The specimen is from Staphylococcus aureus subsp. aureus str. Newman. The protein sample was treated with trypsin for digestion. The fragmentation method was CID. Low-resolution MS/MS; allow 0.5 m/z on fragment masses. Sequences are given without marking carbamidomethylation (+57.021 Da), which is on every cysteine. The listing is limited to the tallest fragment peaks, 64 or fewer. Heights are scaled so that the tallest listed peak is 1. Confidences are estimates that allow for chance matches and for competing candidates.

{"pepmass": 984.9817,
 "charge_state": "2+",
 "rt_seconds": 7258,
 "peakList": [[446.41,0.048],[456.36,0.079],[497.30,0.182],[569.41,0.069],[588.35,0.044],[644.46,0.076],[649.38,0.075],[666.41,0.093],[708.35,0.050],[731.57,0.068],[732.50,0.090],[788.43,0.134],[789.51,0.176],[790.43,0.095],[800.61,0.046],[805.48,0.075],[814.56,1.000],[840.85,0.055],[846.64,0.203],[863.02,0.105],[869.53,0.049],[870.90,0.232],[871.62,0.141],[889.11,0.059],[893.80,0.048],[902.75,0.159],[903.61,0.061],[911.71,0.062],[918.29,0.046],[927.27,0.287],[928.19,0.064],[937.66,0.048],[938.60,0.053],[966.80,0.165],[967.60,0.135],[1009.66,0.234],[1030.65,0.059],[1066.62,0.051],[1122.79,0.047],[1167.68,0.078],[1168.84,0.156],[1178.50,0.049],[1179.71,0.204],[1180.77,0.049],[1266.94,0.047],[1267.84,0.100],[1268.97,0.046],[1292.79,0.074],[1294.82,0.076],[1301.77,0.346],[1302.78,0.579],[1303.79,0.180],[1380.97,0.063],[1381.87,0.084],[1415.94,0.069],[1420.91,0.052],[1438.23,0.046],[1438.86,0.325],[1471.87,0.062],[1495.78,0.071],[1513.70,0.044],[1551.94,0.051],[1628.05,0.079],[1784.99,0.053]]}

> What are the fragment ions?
{"y4": 456.36, "y5": 569.41, "y6": 732.50, "y7": 846.64, "y8": 1009.66, "y9": 1122.79, "y10": 1179.71, "y11": 1294.82, "y12": 1381.87, "y13": 1438.86, "y14": 1551.94, "b6": 588.35, "b8": 790.43, "b14": 1513.70, "b17": 1784.99, "y13-H2O": 1420.91, "b14-H2O": 1495.78, "y10 13C": 1180.77}

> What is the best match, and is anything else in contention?
SSNEIGSDGLYNYISAIR(+10) (confident, 99%)

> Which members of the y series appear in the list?
y4, y5, y6, y7, y8, y9, y10, y11, y12, y13 and y14.

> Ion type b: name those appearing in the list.
b6, b8, b14 and b17.

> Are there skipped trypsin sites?
No missed sites.